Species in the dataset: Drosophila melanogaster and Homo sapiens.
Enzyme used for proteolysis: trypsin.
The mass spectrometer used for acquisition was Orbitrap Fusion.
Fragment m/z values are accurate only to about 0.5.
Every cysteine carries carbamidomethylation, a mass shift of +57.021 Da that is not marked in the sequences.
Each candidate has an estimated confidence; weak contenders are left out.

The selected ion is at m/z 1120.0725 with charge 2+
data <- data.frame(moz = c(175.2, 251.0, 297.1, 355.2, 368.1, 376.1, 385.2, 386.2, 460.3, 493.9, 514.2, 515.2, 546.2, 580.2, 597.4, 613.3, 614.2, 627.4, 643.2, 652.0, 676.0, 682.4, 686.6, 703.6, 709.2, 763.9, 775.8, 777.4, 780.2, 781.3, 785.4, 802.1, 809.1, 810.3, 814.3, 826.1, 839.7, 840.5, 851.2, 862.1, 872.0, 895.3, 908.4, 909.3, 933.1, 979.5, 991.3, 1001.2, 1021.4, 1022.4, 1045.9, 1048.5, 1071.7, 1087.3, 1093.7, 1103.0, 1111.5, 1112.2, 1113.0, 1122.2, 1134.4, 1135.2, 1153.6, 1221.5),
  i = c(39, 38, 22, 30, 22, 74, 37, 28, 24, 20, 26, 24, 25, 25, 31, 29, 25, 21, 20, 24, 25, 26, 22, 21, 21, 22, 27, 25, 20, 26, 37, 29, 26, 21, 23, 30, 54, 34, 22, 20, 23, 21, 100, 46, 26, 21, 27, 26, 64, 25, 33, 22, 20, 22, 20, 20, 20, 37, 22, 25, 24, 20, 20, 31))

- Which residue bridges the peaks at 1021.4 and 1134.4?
  A gap of 113.0 fits leucine or isoleucine (L/I), residue mass 113.1.

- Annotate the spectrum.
  y1+	175.2
y3+	385.2
y4+	514.2
y5+	643.2
y6+	780.2
y7+	851.2
y8+	908.4
y9+	1021.4
y10+	1134.4
y11+	1221.5
y12++	676.0
y15++	826.1
b3+	376.1
y3-NH3+	368.1
b10-H2O+	1087.3
y8+ isotope	909.3
y9+ isotope	1022.4

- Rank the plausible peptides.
  LFDVNTQAESIIGAHEEPIR
Probability correct: 0.99

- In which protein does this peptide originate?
  Mitotic checkpoint control protein (Bub3, O76523, Drosophila melanogaster), residues 80 to 99.